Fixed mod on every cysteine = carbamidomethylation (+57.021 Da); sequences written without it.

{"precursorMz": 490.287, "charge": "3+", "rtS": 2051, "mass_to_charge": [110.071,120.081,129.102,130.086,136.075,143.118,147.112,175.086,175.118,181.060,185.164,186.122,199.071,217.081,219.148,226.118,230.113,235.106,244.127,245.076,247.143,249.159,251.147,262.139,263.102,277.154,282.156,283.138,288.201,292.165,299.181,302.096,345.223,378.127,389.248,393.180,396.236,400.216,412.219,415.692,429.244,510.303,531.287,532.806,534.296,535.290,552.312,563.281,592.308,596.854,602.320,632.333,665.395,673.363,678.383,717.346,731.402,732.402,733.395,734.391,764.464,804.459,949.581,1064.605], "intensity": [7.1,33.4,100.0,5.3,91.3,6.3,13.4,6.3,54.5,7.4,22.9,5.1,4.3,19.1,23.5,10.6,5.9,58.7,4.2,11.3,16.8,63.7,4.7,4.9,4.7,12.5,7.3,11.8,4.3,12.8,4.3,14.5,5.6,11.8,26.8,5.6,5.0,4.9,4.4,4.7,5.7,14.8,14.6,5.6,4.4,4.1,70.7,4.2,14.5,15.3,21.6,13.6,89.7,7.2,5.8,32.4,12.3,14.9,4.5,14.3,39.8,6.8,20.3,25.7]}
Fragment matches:
y1 +R	175.12
y2 +I	288.20
y3 +T	389.25
y4 +Y	552.31
y5 +L	665.40
y6 +V	764.46
y8 +GK	949.58
y9 +D	1064.61
y9^2+	532.81
y10^2+ +K	596.85
y11^2+ +Y	678.38
b2 +IY	277.15
b7	804.46
y3-H2O^2+	186.12
y4-H2O	534.30
y4-NH3	535.29
a2	249.16
KD internal	244.13
YK internal	292.17
DGKV internal	400.22
KDGK internal	429.24
immonium Y	136.08
Candidate: IYKDGKVLYTIR
Probability correct: 0.99
PTMs: none; Elemental formula: C69H113N17O18; Calculated mass: 1467.8449 Da; Protein: Gamma-aminobutyric acid receptor subunit epsilon (GABRE, P78334); Protein positions: 177-188; Precursor neutral mass: 1467.839 Da

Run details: This sample is of Homo sapiens origin. Cleavage enzyme: trypsin. Ion dissociation was performed by HCD.